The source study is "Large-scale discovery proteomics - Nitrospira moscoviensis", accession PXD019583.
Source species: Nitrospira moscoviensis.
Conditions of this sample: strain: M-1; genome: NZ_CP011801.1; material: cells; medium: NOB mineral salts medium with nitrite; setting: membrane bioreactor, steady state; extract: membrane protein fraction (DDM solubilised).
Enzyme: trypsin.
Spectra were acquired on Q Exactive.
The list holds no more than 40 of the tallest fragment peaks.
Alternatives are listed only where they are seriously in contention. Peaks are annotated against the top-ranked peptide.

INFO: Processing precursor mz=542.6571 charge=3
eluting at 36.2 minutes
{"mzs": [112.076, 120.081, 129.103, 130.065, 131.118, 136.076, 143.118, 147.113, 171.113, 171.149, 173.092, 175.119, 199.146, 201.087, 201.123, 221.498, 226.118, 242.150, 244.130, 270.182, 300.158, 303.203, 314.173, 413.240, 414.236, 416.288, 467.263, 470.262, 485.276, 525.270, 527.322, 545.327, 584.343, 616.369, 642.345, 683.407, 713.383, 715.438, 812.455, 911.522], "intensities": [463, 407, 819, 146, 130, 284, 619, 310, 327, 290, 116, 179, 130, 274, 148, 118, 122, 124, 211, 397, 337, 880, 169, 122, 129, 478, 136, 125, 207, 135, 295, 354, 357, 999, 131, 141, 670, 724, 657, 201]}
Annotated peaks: 147.113 -> y1, 303.203 -> y2, 416.288 -> y3, 545.327 -> y4, 616.369 -> y5, 715.438 -> y6, 171.113 -> b2, 414.236 -> b4, 485.276 -> b5, 584.343 -> b6, 713.383 -> b7, 812.455 -> b8, 911.522 -> b9, 129.103 -> y1-H2O, 527.322 -> y4-H2O, 467.263 -> b5-H2O, 143.118 -> a2, 171.149 -> internal VV-CO, 173.092 -> internal AE-CO, 199.146 -> internal VV, 201.087 -> internal AE, 244.130 -> internal DK, 270.182 -> internal LK(fo), 300.158 -> internal AVE, 314.173 -> internal AEL, 413.240 -> internal VAEL, 470.262 -> internal AELK(fo)
Peptide: GIDKAVEVVVAELK(fo)K
Assignment confidence: high, 90%
PTMs: formylation on K14
Chemical formula: C73H128N18O23
Monoisotopic mass: 1624.9400 Da
Error: +5.8 ppm
Intensity explained: 80%
Backbone bonds with an ion: 12 of 14
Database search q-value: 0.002
Taxon: Nitrospira moscoviensis
Neutral mass: 1624.949 Da
Order not fixed by the main ion series: G1-I2, D3-K4